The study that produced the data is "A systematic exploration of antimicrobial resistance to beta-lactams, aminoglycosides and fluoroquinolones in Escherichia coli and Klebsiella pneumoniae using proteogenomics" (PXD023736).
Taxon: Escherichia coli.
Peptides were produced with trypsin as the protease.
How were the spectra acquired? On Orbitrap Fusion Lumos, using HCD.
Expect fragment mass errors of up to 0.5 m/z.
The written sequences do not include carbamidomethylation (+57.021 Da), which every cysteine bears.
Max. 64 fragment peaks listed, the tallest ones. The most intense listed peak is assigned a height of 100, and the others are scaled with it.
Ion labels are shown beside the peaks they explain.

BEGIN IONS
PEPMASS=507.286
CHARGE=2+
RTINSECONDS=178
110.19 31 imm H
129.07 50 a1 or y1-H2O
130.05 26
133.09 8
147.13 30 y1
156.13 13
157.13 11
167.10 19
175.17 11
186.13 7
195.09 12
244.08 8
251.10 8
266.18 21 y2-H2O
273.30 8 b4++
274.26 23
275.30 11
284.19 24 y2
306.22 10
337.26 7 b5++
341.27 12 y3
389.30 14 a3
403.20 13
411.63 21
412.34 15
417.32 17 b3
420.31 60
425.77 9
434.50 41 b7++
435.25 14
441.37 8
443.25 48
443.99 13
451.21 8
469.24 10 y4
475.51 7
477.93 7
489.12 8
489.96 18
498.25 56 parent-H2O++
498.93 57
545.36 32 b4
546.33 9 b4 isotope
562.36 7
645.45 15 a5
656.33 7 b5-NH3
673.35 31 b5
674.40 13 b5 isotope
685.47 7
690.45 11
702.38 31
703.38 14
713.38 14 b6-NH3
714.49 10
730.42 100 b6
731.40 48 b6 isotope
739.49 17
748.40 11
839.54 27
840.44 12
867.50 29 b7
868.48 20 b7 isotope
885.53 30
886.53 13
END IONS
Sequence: RFIQQGHK
Certainty: 0.99
Not ruled out: none
Formula: C45H72N16O11
Theoretical neutral mass: 1012.5566 Da
Cleavages seen: 5 of 7
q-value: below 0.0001
Organism: Escherichia coli
Residues whose order the peaks leave open: R1-I3